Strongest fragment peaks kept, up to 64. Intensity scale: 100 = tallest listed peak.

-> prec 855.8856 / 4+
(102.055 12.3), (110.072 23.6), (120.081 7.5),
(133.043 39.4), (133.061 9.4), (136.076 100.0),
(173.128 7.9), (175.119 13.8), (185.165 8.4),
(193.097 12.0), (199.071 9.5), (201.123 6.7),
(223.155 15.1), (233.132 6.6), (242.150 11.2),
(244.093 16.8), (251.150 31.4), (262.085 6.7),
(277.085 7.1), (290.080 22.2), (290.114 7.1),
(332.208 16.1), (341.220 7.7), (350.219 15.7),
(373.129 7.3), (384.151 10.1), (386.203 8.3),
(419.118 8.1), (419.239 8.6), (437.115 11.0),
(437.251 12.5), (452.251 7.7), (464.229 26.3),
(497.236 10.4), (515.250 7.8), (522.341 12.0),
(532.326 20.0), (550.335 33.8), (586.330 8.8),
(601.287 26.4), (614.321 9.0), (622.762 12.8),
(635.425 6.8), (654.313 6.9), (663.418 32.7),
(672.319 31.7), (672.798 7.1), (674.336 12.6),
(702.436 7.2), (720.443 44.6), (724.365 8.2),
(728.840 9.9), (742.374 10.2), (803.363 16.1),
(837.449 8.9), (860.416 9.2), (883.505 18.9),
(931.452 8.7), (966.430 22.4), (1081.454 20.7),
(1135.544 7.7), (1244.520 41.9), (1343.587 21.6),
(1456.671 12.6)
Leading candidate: HLVSLIGYC[Carbamidomethyl]EENC[Carbamidomethyl]EM[Oxidation]ILVYDYMAHGTMR - 99%
Modified residues: carbamidomethylation on C9, carbamidomethylation on C13 and oxidation on M15
Chemical formula: C147H226N38O46S5
Precursor error: +0.5 ppm
Explained intensity: 77%
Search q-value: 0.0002
Precursor neutral mass: 3419.513 Da
Order not shown by the fragments: H1-L2, C9-I16, G25-M27
Labelled peaks: {"102.055": "immonium E", "110.072": "immonium H", "133.043": "immonium C(cam)", "136.076": "immonium Y", "173.128": "internal-SL-28", "175.119": "y1", "201.123": "internal-SL", "223.155": "a2", "244.093": "internal-EN", "251.150": "b2", "262.085": "internal-C[Carbamidomethyl]E-28", "277.085": "internal-EM[Oxidation]", "290.080": "internal-C[Carbamidomethyl]E", "290.114": "internal-GTM", "350.219": "b3", "419.239": "b4-18", "437.115": "internal-C[Carbamidomethyl]EM[Oxidation]", "437.251": "b4", "464.229": "y4", "522.341": "a5", "532.326": "b5-18", "550.335": "b5", "601.287": "y5", "622.762": "y10^2", "635.425": "a6", "654.313": "y6-18", "663.418": "b6", "672.319": "y6", "702.436": "b7-18", "720.443": "b7", "728.840": "y12^2", "803.363": "y7", "883.505": "b8", "966.430": "y8", "1081.454": "y9", "1244.520": "y10", "1343.587": "y11", "1456.671": "y12"}

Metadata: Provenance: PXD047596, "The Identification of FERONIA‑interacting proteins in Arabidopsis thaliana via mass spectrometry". In terms of species, the sample is from Arabidopsis thaliana. Enzyme: trypsin. The measurements used Q Exactive HF-X as the mass spectrometer and HCD for fragmentation.